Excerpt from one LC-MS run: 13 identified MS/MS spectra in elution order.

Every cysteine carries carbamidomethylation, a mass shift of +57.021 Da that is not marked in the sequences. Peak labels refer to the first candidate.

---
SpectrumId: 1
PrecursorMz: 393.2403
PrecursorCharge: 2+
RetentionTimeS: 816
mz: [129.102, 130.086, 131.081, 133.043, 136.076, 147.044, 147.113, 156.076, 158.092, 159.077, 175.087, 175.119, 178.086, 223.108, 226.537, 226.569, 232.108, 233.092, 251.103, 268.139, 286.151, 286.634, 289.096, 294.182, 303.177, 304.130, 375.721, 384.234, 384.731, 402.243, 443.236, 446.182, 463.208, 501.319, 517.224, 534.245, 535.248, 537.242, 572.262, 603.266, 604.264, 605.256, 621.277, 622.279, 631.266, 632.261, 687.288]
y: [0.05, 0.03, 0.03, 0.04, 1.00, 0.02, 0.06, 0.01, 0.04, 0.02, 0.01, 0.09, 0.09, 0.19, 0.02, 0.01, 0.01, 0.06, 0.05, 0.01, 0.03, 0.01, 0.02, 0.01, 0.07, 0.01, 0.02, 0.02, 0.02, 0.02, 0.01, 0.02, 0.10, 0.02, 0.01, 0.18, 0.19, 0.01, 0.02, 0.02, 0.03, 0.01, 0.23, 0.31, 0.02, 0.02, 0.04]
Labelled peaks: 175.119 is y1 | 158.092 is y1-17 | 384.731 is parent-17^2 | 384.234 is b3 | 501.319 is y5 | 402.243 is y4 | 268.139 is b2-17
Likeliest peptide: QRVAVGR
Chance of being right: 85%
Apparently also in the isolation window: YSACGAR, 2+, precursor 392.67. Ions: 251.103 is b2 | 303.177 is y3 | 463.208 is y4 | 534.245 is y5 | 621.277 is y6

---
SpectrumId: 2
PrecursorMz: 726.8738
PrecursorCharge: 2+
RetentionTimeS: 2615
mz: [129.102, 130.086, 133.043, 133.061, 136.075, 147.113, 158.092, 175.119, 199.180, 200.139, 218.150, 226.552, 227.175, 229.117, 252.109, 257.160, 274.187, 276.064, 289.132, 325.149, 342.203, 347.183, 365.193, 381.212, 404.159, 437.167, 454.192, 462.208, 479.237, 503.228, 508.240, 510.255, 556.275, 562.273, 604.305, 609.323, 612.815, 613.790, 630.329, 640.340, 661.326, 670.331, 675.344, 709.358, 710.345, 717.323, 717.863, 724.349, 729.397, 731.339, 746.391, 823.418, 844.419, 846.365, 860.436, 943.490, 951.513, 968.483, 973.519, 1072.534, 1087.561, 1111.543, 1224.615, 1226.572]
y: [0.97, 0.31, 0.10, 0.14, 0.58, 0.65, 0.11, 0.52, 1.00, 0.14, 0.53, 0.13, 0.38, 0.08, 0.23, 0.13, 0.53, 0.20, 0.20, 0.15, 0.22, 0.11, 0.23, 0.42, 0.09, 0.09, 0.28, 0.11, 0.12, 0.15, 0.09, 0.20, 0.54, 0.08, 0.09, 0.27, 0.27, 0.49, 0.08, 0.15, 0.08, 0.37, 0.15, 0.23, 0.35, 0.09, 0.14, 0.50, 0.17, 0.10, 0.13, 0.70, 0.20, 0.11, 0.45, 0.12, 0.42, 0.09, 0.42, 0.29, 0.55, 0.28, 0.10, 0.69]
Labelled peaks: 199.180 is a2 | 129.102 is y1-18 | 823.418 is y7 | 1226.572 is y10 | 147.113 is y1 | 136.075 is imm. Y | 556.275 is y9^2 | 218.150 is y2 | 724.349 is y6 | 613.790 is y10^2 | 381.212 is y3 | 951.513 is y8 | 227.175 is b2 | 670.331 is y11^2 | 130.086 is y1-17 | 1072.534 is b9 | 1111.543 is y9 | 609.323 is y5 | 342.203 is b3 | 276.064 is internal-DC | 844.419 is b7 | 510.255 is y4 | 289.132 is internal-CK | 729.397 is b6 | 503.228 is internal-DCKV | 200.139 is y2-18 | 717.863 is parent-18^2 | 943.490 is b8 | 133.043 is imm. C(cam) | 404.159 is internal-DCK | 661.326 is y11-18^2 | 229.117 is internal-LD | 630.329 is b5
Likeliest peptide: LLDCKVDVEYAK
Chance of being right: 99%

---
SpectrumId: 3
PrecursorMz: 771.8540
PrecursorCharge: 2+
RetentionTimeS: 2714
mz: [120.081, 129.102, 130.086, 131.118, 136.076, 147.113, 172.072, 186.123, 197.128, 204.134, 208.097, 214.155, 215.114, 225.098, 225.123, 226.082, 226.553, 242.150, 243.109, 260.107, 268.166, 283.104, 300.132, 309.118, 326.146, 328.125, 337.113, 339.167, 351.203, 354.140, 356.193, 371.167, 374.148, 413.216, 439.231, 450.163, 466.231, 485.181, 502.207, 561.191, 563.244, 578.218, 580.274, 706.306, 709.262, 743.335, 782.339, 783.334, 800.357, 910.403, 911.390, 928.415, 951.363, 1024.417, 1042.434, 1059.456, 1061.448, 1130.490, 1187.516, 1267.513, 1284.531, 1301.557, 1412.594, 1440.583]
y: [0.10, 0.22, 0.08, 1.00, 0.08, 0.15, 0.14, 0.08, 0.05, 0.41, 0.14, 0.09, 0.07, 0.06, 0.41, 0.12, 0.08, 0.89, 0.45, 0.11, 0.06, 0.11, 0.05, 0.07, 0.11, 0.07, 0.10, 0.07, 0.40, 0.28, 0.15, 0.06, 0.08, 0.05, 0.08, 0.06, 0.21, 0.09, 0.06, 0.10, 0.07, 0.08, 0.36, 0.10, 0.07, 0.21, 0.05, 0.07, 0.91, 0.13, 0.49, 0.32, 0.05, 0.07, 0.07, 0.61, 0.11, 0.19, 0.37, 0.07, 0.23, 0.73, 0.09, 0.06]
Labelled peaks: 242.150 is b2 | 1301.557 is y12 | 1059.456 is y9 | 911.390 is y8-17 | 243.109 is internal-QN | 225.123 is b2-17 | 204.134 is y2 | 351.203 is y3 | 1187.516 is y11 | 580.274 is y5 | 928.415 is y8 | 1284.531 is y12-17 | 129.102 is y1-18 | 466.231 is y4 | 743.335 is y6 | 1130.490 is y10 | 147.113 is y1 | 356.193 is b3 | 172.072 is internal-NG | 910.403 is y8-18 | 260.107 is internal-MQ | 120.081 is imm. F | 706.306 is y13-18^2 | 1412.594 is y13-17 | 214.155 is a2 | 186.123 is y2-18 | 374.148 is internal-NGAM | 136.076 is imm. Y | 130.086 is y1-17 | 339.167 is b3-17 | 563.244 is y5-17 | 215.114 is internal-QN-28 | 1042.434 is y9-17 | 371.167 is internal-QNGA | 450.163 is internal-GYND | 413.216 is b4 | 782.339 is y7-18 | 300.132 is internal-QNG
Likeliest peptide: LQNGAMQGYNDFGK
Chance of being right: 99%

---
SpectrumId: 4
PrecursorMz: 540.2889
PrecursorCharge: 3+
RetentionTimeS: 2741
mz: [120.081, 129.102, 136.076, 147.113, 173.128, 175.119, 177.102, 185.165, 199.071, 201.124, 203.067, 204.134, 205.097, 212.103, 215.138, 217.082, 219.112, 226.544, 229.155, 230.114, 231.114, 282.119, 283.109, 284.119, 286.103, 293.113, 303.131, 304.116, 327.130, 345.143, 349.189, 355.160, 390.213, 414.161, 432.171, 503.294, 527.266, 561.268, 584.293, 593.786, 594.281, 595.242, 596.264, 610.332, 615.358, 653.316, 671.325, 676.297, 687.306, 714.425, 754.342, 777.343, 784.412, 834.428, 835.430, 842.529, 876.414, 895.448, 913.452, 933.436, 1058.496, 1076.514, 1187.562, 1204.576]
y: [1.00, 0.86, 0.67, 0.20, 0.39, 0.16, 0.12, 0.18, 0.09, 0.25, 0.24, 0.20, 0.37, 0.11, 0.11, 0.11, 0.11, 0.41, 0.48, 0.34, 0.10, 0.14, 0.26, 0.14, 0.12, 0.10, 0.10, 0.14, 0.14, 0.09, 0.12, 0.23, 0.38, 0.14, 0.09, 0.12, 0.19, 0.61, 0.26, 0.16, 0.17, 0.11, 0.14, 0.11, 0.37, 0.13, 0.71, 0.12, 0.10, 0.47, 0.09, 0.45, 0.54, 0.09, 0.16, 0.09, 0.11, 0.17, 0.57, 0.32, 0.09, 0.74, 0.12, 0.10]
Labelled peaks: 136.076 is imm. Y | 714.425 is y7 | 777.343 is b7 | 615.358 is y6 | 175.119 is y1 | 596.264 is b6-18 | 503.294 is y9^2 | 842.529 is y8
Likeliest peptide: QGDVVDYKVGNGVIR
Chance of being right: 90%
Apparently also in the isolation window: ISDTQYEISGHWGK, 3+, precursor 540.93. Ions: 147.113 is y1 | 201.124 is b2 | 204.134 is y2 | 390.213 is y3 | 584.293 is y5 | 671.325 is y6 | 784.412 is y7 | 913.452 is y8 | 1076.514 is y9 | 1204.576 is y10

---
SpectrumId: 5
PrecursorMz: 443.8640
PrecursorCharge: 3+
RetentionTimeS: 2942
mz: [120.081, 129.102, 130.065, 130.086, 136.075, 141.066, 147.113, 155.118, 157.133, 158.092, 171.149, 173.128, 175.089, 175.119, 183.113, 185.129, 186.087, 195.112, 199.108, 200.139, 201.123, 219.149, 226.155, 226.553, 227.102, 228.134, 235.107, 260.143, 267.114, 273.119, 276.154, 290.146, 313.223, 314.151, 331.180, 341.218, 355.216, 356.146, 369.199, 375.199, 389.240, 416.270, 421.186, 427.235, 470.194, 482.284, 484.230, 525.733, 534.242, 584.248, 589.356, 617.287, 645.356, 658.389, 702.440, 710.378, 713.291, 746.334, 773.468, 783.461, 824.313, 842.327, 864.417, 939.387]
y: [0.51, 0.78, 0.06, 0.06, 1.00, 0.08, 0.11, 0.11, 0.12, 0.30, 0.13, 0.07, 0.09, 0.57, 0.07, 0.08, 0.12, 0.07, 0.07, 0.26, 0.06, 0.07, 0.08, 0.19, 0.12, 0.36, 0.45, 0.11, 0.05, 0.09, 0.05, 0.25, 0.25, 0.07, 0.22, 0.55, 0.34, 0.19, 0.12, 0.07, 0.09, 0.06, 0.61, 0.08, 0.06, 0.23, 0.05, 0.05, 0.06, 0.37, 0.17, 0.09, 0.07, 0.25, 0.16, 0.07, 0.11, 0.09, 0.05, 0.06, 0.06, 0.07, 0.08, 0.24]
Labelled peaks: 136.075 is imm. Y | 421.186 is y3 | 175.119 is y1 | 120.081 is imm. F | 235.107 is a2 | 584.248 is y4 | 158.092 is y1-17 | 290.146 is y2 | 939.387 is y7 | 356.146 is internal-PEE | 227.102 is internal-PE | 713.291 is y5 | 746.334 is b6 | 273.119 is y2-17 | 617.287 is b5 | 226.155 is internal-KP | 199.108 is internal-PE-28 | 842.327 is y6 | 470.194 is y7^2 | 534.242 is y8^2 | 824.313 is y6-18 | 525.733 is y8-17^2
Likeliest peptide: DFKPEEYMDR
Chance of being right: 99%

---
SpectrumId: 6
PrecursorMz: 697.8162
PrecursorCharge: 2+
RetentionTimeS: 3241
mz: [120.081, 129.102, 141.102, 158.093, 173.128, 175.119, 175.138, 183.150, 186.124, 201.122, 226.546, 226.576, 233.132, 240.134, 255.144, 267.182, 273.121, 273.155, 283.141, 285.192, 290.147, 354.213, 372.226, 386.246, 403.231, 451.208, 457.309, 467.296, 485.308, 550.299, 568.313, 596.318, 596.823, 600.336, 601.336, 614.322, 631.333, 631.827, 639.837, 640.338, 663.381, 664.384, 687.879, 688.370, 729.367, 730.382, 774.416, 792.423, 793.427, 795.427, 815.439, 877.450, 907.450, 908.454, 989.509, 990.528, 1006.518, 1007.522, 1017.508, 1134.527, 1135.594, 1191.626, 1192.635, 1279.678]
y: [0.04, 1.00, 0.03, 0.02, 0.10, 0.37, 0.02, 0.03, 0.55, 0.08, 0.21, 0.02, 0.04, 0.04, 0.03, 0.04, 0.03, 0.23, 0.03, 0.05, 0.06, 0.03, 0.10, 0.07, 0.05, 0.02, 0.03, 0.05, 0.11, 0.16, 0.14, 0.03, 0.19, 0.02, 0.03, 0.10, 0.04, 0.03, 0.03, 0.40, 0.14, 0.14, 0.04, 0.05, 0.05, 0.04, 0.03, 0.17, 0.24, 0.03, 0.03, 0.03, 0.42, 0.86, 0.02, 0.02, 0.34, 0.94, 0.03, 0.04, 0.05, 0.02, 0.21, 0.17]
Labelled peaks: 175.119 is y1 | 614.322 is y6 | 233.132 is a2 | 120.081 is imm. F | 1134.527 is y10 | 596.318 is y6-18 | 158.093 is y1-17
Likeliest peptide: M[+15.9949]LEEFDPEAAAR
Chance of being right: 90%

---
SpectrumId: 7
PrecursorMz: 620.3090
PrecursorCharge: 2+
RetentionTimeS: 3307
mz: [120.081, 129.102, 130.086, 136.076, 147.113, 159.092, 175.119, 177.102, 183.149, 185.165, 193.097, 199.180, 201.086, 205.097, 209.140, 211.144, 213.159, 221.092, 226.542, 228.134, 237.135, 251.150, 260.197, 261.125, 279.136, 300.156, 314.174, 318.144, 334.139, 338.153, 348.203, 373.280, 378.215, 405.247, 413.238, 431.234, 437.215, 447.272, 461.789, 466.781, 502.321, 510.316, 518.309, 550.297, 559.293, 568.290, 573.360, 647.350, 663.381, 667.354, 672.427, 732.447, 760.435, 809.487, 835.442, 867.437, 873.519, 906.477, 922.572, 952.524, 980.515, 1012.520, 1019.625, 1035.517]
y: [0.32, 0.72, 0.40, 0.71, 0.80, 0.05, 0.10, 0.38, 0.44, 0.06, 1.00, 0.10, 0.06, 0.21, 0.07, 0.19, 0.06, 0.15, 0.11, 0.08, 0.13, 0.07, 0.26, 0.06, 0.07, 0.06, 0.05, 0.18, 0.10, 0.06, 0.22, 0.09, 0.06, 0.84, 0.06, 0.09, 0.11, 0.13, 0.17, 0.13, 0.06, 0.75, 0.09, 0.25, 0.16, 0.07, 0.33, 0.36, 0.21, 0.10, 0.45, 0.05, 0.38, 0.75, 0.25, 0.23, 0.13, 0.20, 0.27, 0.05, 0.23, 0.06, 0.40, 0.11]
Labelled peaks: 136.076 is imm. Y | 177.102 is a2 | 120.081 is imm. F | 835.442 is y6 | 205.097 is b2 | 906.477 is y7 | 559.293 is y4 | 1035.517 is y8 | 334.139 is b3 | 175.119 is y1 | 431.234 is y3
Likeliest peptide: GFEAYLQQQR
Chance of being right: 99%

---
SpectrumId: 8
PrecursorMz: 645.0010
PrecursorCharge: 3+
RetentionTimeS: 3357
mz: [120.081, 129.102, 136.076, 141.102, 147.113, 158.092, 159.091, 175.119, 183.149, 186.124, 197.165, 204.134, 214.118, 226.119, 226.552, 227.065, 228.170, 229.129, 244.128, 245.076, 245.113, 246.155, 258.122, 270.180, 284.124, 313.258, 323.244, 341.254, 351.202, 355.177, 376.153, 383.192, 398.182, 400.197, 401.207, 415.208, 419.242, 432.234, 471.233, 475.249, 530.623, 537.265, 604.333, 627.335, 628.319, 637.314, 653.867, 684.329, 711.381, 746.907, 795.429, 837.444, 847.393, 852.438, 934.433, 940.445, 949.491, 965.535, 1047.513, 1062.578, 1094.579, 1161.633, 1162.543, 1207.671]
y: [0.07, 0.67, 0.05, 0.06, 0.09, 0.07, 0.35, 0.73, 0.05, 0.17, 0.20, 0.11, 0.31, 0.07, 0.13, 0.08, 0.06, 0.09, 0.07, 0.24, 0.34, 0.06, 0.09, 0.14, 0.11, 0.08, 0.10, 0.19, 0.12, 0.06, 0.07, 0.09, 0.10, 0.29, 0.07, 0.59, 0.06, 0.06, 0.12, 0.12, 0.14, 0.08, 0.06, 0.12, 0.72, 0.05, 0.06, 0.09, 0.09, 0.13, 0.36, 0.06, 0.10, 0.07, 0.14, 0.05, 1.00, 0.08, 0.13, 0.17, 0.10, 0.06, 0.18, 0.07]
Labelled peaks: 175.119 is y1 | 795.429 is y13^2 | 245.076 is b2 | 530.623 is y13^3 | 746.907 is y12^2 | 284.124 is internal-PAD | 1094.579 is y8 | 711.381 is y11^2 | 383.192 is internal-DVPA | 227.065 is b2-18 | 965.535 is y7 | 1207.671 is y9 | 158.092 is y1-17 | 837.444 is y6 | 653.867 is y10^2 | 604.333 is y9^2 | 136.076 is imm. Y
Likeliest peptide: EDVPADVIEKEKEIYR
Chance of being right: 99%

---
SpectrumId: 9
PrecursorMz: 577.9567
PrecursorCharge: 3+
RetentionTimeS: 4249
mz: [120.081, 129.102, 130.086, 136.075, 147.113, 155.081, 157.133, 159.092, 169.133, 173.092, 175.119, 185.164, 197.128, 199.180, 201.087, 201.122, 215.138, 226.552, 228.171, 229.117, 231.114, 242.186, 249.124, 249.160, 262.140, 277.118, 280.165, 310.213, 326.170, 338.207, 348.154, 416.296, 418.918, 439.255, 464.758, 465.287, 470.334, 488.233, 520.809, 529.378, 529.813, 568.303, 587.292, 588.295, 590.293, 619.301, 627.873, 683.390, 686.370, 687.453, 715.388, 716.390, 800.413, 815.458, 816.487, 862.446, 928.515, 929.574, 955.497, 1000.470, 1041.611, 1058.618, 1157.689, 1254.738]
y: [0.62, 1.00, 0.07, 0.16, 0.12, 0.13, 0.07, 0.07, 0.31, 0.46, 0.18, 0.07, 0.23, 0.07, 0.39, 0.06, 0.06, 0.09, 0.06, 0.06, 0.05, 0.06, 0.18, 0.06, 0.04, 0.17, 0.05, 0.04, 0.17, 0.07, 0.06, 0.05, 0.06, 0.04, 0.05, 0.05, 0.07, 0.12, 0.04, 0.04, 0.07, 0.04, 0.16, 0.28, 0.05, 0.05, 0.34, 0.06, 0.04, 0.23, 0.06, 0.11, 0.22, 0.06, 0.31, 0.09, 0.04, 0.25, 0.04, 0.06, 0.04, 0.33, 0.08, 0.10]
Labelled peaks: 129.102 is y1-18 | 120.081 is imm. F | 488.233 is y4 | 147.113 is y1 | 130.086 is y1-17 | 1000.470 is y8 | 619.301 is b5 | 262.140 is y2
Likeliest peptide: KFDDIIEVFHPEDK
Chance of being right: 90%

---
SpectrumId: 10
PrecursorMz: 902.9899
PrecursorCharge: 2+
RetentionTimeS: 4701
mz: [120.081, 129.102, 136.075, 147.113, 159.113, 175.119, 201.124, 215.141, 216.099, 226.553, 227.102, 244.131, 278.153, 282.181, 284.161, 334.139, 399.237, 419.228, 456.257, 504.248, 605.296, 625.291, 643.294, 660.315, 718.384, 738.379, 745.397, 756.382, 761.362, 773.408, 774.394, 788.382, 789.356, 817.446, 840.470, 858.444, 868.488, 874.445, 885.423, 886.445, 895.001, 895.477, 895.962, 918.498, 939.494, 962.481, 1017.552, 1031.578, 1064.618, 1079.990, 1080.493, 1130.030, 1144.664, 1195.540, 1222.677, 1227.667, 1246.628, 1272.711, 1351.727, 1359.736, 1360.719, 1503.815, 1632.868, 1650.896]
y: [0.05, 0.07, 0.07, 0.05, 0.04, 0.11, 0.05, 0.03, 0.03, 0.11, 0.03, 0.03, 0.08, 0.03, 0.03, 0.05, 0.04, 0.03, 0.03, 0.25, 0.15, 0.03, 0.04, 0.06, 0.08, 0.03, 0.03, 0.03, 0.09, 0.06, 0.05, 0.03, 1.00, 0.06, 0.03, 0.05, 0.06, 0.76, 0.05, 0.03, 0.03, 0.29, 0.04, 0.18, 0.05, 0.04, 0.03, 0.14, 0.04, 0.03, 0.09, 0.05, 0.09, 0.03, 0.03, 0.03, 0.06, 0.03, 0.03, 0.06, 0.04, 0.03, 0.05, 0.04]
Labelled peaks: 504.248 is y4 | 918.498 is y8 | 605.296 is y5 | 1031.578 is y9 | 1144.664 is y10 | 718.384 is y6 | 278.153 is y2 | 129.102 is y1-18 | 817.446 is y7 | 1359.736 is y12 | 147.113 is y1 | 774.394 is b8 | 201.124 is b2 | 643.294 is b7-18 | 1503.815 is y14 | 284.161 is b3-18 | 756.382 is b8-18 | 1272.711 is y11
Likeliest peptide: LSTGSSQLITVITPEMK
Chance of being right: 99%

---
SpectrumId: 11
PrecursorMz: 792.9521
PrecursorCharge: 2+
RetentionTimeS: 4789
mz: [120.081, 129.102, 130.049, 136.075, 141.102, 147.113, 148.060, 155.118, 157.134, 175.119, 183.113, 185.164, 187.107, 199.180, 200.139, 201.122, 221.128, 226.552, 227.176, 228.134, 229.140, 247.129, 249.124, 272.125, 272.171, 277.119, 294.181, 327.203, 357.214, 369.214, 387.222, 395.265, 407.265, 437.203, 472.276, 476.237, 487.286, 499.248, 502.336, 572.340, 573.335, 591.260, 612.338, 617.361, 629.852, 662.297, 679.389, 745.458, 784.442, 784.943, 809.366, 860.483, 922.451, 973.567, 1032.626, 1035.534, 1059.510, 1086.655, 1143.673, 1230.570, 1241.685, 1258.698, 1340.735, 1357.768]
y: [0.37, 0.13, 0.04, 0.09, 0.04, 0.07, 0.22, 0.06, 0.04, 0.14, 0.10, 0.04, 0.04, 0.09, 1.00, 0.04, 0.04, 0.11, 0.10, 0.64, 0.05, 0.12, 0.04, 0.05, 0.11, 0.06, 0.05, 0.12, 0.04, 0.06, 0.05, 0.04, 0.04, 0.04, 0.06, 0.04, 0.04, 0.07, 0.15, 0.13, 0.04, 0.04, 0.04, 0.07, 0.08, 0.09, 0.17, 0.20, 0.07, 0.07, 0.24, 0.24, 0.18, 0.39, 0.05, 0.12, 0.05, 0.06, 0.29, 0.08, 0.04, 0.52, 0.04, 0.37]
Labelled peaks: 200.139 is a2 | 228.134 is b2 | 1258.698 is y11 | 973.567 is y8 | 1357.768 is y12 | 1143.673 is y10 | 860.483 is y7 | 745.458 is y6 | 679.389 is y12^2 | 502.336 is y4 | 175.119 is y1 | 572.340 is y10^2 | 327.203 is b3 | 227.176 is internal-II | 199.180 is internal-II-28 | 629.852 is y11^2 | 784.943 is parent-17^2 isotope | 617.361 is y5 | 499.248 is b5 | 784.442 is parent-17^2 | 1086.655 is y9 | 272.125 is internal-VDG | 612.338 is b6 | 487.286 is y8^2 | 357.214 is internal-IDK | 1340.735 is y12-17
Likeliest peptide: NIVDGIIDKDLTLR
Chance of being right: 99%

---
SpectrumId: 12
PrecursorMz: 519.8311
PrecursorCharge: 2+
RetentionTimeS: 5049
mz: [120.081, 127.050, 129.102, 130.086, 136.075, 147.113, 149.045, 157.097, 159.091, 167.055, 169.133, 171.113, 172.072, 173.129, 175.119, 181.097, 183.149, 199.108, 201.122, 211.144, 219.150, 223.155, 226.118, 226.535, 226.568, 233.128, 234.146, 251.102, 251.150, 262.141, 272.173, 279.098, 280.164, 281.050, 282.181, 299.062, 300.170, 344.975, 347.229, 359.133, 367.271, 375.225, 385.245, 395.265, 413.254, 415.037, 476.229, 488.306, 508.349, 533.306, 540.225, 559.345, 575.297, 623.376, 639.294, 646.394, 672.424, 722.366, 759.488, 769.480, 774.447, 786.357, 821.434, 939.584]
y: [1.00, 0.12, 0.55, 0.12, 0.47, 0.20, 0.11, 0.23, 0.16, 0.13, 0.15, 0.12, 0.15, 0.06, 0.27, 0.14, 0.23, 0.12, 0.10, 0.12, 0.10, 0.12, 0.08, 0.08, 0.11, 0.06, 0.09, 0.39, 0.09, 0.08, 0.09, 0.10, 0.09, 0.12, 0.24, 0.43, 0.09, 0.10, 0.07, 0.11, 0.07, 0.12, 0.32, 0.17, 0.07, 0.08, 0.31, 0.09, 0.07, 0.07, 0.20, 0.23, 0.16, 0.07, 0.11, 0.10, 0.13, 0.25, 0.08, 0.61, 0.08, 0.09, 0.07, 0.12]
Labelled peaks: 769.480 is y7 | 129.102 is a2 | 385.245 is y7^2 | 282.181 is internal-PLA | 559.345 is y5 | 157.097 is b2 | 147.113 is y1 | 395.265 is internal-LPLA | 672.424 is y6 | 130.086 is y1-17 | 939.584 is y9 | 375.225 is y3 | 488.306 is y4 | 262.141 is y2 | 623.376 is internal-PLAILD | 508.349 is internal-PLAIL
Likeliest peptide: VGLPLAILDK
Chance of being right: 99%

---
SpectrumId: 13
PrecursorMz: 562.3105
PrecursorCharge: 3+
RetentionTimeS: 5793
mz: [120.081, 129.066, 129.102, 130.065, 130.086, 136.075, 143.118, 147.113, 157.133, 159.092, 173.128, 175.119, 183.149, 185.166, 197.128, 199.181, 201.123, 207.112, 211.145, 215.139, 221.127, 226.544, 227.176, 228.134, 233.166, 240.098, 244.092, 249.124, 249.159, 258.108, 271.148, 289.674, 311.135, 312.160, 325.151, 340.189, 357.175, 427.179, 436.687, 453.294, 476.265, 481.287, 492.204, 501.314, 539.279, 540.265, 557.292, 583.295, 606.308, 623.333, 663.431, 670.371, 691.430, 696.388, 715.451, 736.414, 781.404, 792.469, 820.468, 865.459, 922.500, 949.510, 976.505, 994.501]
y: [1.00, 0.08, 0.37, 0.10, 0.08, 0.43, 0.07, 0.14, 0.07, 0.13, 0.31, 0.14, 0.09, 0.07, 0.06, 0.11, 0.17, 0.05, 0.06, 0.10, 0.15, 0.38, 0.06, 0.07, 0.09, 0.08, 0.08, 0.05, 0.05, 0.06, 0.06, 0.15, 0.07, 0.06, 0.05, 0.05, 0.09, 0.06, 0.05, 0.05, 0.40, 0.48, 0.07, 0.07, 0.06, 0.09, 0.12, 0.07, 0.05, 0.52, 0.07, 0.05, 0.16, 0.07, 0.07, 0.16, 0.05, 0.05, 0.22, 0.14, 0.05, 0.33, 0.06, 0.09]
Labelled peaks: 120.081 is imm. F | 623.333 is y5 | 481.287 is b4 | 476.265 is y4 | 949.510 is b8 | 820.468 is b7 | 736.414 is y6 | 691.430 is b6 | 289.674 is b5^2 | 865.459 is y7 | 175.119 is y1 | 183.149 is internal-PI-28 | 994.501 is y8 | 663.431 is a6 | 211.145 is internal-PI | 271.148 is b2 | 606.308 is y5-17 | 453.294 is a4 | 792.469 is a7 | 340.189 is internal-PLE
Likeliest peptide: NRPIPLEELFGMIR
Chance of being right: 99%

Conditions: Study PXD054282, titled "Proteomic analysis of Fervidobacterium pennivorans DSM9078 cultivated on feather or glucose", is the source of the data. The biological source of the sample is Fervidobacterium pennivorans DSM 9078. Sample details: strain: DSM 9078; genome: CP003260. The digest was prepared with trypsin. These spectra were measured on Orbitrap Exploris 480.